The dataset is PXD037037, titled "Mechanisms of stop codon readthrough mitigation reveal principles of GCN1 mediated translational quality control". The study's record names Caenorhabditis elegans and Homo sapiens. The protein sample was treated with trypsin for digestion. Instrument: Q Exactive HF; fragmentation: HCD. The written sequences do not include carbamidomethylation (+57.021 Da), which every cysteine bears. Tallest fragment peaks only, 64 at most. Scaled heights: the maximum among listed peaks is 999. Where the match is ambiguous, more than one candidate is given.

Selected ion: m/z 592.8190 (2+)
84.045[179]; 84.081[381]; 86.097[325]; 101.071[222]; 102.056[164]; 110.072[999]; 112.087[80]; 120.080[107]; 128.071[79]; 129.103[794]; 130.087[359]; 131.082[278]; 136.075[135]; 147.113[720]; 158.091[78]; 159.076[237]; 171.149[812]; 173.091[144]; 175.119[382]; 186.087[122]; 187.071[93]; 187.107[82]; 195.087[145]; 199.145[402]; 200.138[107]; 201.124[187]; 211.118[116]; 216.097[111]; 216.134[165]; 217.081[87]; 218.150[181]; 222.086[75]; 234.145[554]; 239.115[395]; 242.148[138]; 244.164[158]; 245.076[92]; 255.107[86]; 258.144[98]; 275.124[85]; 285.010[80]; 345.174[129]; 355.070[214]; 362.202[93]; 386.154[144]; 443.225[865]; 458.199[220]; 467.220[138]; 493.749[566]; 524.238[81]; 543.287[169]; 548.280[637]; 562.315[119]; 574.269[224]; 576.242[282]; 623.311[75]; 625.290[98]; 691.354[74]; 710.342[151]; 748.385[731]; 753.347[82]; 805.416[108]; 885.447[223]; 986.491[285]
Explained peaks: y1 (147.113), y2 (234.145), y3 (362.202), y5 (562.315), y6 (691.354), y7 (748.385), y8 (885.447), y8 2+ (443.225), y9 (986.491), y9 2+ (493.749), y10 2+ (543.287), b2 (199.145), b6 (623.311), b7 (710.342), y1-H2O (129.103), y1-NH3 (130.087), y2-H2O (216.134), y3-NH3 (345.174), b8-H2O (805.416), a2 (171.149), GE-CO internal (159.076), GE internal (187.071), HG internal (195.087), VT internal (201.124), TH-CO internal (211.118), QS internal (216.097), ES internal (217.081), TH internal (239.115), LQ internal (242.148), immonium E-H2O (84.045), immonium K-NH3 (84.081), immonium L/I (86.097), immonium Q (101.071), immonium E (102.056), immonium H (110.072)
Hits:
1) VVTHGESLQSK | 0.99
Modifications: none
Chemical formula: C50H85N15O18
Error: +3.2 ppm
Intensity explained: 71%
Bonds covered: 10 of 10
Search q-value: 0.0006